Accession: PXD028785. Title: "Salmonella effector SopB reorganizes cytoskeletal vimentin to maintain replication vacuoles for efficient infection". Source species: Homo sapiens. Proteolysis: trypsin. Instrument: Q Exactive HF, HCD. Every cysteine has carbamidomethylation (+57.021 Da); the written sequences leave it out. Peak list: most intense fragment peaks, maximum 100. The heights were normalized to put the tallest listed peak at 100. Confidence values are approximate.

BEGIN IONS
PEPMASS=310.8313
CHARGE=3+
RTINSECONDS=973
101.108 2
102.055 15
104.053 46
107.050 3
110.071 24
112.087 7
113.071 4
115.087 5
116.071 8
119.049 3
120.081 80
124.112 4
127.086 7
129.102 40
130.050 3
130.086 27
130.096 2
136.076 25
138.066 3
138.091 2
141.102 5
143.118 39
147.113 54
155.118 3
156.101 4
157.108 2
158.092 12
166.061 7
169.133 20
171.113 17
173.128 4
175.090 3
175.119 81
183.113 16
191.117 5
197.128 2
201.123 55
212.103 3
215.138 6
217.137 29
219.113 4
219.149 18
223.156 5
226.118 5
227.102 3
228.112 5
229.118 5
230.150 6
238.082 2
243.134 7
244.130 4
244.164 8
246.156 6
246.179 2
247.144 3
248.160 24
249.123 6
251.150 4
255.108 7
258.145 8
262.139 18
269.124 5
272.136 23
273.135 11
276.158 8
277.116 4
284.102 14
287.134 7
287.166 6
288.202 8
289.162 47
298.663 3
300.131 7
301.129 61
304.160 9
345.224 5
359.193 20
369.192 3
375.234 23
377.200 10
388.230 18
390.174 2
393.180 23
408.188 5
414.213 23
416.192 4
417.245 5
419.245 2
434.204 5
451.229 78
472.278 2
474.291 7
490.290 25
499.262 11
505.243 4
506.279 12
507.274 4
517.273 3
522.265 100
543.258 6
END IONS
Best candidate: YHIEVNR, leaning
Peak assignments:
y1 175.12
y2 289.16
y3 388.23
y4 517.27
b2 301.13
b3 414.21
b4 543.26
y1-18 157.11
y1-17 158.09
y4-18 499.26
a2 273.14
Imm-E 102.06
Imm-H 110.07
Imm-R-17 112.09
Imm-Y 136.08